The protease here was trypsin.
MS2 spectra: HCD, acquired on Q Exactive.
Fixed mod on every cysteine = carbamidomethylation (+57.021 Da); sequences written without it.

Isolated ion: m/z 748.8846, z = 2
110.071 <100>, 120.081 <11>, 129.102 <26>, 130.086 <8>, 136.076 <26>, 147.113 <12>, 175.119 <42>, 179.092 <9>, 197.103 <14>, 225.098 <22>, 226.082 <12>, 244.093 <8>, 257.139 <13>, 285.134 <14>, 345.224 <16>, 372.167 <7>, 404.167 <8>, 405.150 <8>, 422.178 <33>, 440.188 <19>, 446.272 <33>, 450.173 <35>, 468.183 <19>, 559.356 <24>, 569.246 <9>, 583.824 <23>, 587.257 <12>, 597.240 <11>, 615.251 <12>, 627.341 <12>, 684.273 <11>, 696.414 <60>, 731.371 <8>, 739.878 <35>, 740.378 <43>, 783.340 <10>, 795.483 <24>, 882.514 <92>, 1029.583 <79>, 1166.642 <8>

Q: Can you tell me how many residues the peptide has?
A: Peptide length = 13 residues.

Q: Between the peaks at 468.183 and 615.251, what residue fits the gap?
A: The step is 147.068; phenylalanine (F) has residue mass 147.068 and matches it.

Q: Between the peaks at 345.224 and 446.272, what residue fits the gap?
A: The residue matching the gap of 101.048 is threonine (T), residue mass 101.048.

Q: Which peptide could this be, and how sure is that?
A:
1. ENSHFSVHITGLR [very high]

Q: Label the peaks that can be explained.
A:
* 110.07 = imm. H
* 120.08 = imm. F
* 175.12 = y1
* 197.10 = internal-SH-CO
* 225.10 = internal-SH
* 226.08 = b2-H2O
* 244.09 = b2
* 257.14 = internal-HF-CO
* 285.13 = internal-HF
* 345.22 = y3
* 372.17 = internal-SHF
* 440.19 = a4
* 446.27 = y4
* 450.17 = b4-H2O
* 468.18 = b4
* 559.36 = y5
* 583.82 = y10²⁺
* 587.26 = a5
* 597.24 = b5-H2O
* 615.25 = b5
* 627.34 = y11²⁺
* 684.27 = b6-H2O
* 696.41 = y6
* 739.88 = p-H2O²⁺
* 740.38 = p-H2O²⁺+i
* 783.34 = b7-H2O
* 795.48 = y7
* 882.51 = y8
* 1029.58 = y9
* 1166.64 = y10

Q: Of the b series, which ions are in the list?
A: b2, b4 and b5.

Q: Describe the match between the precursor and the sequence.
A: Theory gives m/z 748.8839; the error is then +1.0 ppm.

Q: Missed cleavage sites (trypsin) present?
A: None were missed.